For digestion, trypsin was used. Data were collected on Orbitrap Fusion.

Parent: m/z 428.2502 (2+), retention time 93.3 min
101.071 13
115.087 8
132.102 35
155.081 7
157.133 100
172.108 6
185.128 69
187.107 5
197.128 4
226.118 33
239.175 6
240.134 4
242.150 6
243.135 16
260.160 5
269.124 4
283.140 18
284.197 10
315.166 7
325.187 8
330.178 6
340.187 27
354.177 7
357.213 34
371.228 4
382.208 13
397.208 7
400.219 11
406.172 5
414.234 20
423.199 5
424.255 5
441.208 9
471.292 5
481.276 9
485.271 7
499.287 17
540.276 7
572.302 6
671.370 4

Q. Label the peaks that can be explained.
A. {"y1": 132.102, "y2": 260.160, "y3": 357.213, "y4": 414.234, "y5": 485.271, "y6": 572.302, "y7": 671.370, "b2": 185.128, "b3": 284.197, "b4": 371.228, "b6": 499.287, "y2-H2O": 242.150, "y2-NH3": 243.135, "y3-NH3": 340.187, "y4-NH3": 397.208, "b5-H2O": 424.255, "b6-H2O": 481.276, "a2": 157.133, "a6": 471.292, "internal GP": 155.081, "internal VS": 187.107, "internal PQ": 226.118, "internal GPQ": 283.140, "internal VSAG": 315.166, "internal AGPQ": 354.177, "immonium Q": 101.071}

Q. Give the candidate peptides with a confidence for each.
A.
1. ALVSAGPQL - 0.99

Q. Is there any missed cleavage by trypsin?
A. Missed cleavages: none.

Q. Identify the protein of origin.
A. Phosphoenolpyruvate carboxykinase (ATP) (pckA, A0A3E2VHP9, Enterocloster citroniae), residues 526 to 534; it is shared, with other genes numbering 2.